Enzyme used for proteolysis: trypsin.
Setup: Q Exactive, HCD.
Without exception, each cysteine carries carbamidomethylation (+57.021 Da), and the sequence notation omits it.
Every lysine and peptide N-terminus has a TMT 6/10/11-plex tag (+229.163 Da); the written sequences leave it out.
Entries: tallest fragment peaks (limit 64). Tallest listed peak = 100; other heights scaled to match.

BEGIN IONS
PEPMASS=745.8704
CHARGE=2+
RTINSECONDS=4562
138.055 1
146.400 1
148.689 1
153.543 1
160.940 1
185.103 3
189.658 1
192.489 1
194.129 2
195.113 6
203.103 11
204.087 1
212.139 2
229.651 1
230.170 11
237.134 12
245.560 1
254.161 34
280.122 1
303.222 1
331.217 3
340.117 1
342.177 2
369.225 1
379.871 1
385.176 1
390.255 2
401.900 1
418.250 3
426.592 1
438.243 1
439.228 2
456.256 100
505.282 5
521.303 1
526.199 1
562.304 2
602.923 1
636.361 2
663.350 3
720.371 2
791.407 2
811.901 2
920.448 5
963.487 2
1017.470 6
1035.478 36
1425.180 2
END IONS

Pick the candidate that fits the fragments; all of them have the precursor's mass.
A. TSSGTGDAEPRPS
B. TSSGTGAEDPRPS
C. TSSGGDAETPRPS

The answer is B. A count of matched b and y ions gives 9 for A, 11 for B and 7 for C.

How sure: 99%
Assignments: y2 (203.103) | y4 (456.256) | b1 (331.217) | b2 (418.250) | b3 (505.282) | b4 (562.304) | b5 (663.350) | b6 (720.371) | b7 (791.407) | b8 (920.448) | b9 (1035.478) | y3-NH3 (342.177) | y4-H2O (438.243) | y4-NH3 (439.228) | b9-H2O (1017.470) | a1 (303.222) | a2 (390.255) | int PR (254.161) | cleaved tag (230.170)